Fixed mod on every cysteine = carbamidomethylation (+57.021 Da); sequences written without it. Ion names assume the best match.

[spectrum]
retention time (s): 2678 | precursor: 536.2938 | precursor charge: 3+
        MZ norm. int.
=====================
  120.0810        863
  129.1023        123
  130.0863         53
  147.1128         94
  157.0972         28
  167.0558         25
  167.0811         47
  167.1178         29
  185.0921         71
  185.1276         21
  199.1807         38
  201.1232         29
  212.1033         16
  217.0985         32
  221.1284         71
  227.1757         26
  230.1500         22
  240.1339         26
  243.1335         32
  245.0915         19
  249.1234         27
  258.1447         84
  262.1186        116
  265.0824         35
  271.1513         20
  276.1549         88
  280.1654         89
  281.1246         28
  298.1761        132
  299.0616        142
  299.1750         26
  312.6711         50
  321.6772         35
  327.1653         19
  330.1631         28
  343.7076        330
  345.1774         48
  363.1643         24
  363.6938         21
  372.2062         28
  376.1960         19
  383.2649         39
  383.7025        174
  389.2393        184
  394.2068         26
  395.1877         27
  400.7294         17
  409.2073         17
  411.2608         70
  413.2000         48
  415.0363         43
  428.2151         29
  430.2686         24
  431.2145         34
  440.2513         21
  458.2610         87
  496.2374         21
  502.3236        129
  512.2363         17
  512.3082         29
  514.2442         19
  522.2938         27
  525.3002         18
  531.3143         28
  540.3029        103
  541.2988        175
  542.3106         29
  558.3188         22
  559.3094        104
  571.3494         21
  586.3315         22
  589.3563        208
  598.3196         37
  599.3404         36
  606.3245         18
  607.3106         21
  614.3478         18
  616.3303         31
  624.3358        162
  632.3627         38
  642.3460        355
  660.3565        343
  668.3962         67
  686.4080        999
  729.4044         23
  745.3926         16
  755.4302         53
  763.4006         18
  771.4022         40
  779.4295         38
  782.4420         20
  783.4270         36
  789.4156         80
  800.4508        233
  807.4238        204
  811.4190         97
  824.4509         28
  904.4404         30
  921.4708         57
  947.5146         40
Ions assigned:
y1 147.1128
y2 276.1549
y3 389.2393
y4 502.3236
y5 589.3563
y6 686.4080
y6(2+) 343.7076
y7 800.4508
y7(2+) 400.7294
y8 947.5146
b2 230.1500
b3 345.1774
b4 458.2610
b5 559.3094
b6 660.3565
b7 807.4238
b8 921.4708
y1-H2O 129.1023
y1-NH3 130.0863
y2-H2O 258.1447
y5-H2O 571.3494
y6-H2O 668.3962
y7-H2O 782.4420
y7-NH3 783.4270
b3-H2O 327.1653
b4-H2O 440.2513
b5-H2O 541.2988
b5-H2O(2+) 271.1513
b6-H2O 642.3460
b6-H2O(2+) 321.6772
b7-H2O 789.4156
b8-NH3 904.4404
a4 430.2686
a5 531.3143
a6 632.3627
a7 779.4295
internal-PS-CO 157.0972
internal-PS-H2O 167.0811
internal-PS 185.0921
internal-IL-CO 199.1807
internal-SI 201.1232
internal-NP 212.1033
internal-TF-CO 221.1284
internal-IL 227.1757
internal-LE 243.1335
internal-TF 249.1234
internal-FN 262.1186
internal-PSI-H2O 280.1654
internal-PSI 298.1761
internal-TN(+0.98)L 330.1631
internal-TFN 363.1643
internal-PSIL 411.2608
internal-TN(+0.98)LT 431.2145
internal-PSILE 540.3029
immonium F 120.0810
Match: KTN(+0.98)LTTFNPSILEK [very high, 99%]
Modified residues: deamidation on N3
Error: -1.1 ppm
Source protein: Alpha-N-acetylneuraminate alpha-2,8-sialyltransferase ST8SIA3 (ST8SIA3, O43173)
Precursor neutral mass: 1605.860 Da
Order not shown by the fragments: K1-T2

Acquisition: Species of origin: Homo sapiens. Proteins were cut into peptides with trypsin. For these spectra the fragmentation method was HCD.